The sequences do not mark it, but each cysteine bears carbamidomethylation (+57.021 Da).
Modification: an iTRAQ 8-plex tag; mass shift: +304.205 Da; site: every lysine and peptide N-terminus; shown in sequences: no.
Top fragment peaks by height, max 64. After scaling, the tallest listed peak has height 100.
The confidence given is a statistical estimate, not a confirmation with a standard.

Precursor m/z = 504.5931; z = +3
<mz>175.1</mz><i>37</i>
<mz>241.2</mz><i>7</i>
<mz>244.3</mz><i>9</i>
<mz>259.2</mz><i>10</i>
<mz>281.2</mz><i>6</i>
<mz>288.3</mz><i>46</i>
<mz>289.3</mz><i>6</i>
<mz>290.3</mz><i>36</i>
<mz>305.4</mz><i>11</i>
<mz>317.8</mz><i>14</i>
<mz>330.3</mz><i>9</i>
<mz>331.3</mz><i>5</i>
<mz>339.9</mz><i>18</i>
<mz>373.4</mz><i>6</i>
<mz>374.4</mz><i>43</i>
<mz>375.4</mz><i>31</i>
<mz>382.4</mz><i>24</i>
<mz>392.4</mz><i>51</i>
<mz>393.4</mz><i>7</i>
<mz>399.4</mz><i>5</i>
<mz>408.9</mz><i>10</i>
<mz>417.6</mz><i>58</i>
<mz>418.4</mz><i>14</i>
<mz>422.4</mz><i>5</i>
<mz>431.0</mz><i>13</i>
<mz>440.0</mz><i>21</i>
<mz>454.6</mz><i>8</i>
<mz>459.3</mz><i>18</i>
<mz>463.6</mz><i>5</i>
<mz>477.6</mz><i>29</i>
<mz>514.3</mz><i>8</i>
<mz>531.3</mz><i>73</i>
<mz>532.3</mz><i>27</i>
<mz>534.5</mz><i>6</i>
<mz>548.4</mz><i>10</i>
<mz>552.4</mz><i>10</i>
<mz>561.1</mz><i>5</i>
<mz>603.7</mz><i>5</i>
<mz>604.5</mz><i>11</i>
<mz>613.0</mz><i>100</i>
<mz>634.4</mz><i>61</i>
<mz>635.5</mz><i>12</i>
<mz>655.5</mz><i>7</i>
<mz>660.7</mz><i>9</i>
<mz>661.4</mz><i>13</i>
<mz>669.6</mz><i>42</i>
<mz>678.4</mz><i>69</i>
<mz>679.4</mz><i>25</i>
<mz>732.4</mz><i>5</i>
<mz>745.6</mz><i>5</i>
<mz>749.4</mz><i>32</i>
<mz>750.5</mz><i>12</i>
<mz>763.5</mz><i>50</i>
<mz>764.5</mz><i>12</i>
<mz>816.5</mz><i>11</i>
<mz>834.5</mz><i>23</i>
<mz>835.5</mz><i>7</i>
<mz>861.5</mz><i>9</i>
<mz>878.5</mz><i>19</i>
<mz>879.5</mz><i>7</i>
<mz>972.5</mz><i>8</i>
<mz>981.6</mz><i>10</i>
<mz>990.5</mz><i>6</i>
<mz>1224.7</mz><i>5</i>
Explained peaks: 175.1: y1 +R, 288.3: y2 +I, 531.3: y4 +NE, 678.4: y5 +M(ox), 339.9: y5++, 749.4: y6 +A, 878.5: y7 +E, 440.0: y7++, 561.1: y9++ +IE, 392.4: b1 +S, 634.4: b3 +IE, 317.8: b3++, 763.5: b4 +E, 382.4: b4++, 834.5: b5 +A, 417.6: b5++, 981.6: b6 +M(ox), 548.4: b7++ +N, 1224.7: b8 +E, 613.0: b8++, 669.6: b9++ +I, 399.4: y3-H2O, 514.3: y4-NH3, 661.4: y5-NH3, 732.4: y6-NH3, 861.5: y7-NH3, 431.0: y7-H2O++, 990.5: y8-NH3, 745.6: b4-H2O, 816.5: b5-H2O, 408.9: b5-H2O++, 660.7: b9-H2O++, 393.4: b1 isotope, 532.3: y4 isotope, 635.5: b3 isotope, 679.4: y5 isotope, 750.5: y6 isotope, 764.5: b4 isotope, 835.5: b5 isotope, 879.5: y7 isotope
Peptide call: SIEEAM(ox)NEIR
Certainty: almost certain
Also possible: none close
Mods: oxidation on M6
Theoretical neutral mass: 1510.7604 Da
Precursor error: -1.9 ppm
Protein match: Sperm-associated antigen 7 (Spag7, A6HG90)
Protein positions: 202-211
Measured neutral mass: 1510.757 Da

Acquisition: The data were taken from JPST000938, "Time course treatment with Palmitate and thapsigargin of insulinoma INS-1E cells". Origin (species): Rattus rattus. Sample details: material: INS-1E insulinoma cells; strain: INS-1E. Proteins were proteolysed with trypsin. Recorded with CID fragmentation (instrument: LTQ Orbitrap Velos). Low-resolution MS/MS; allow 0.5 m/z on fragment masses.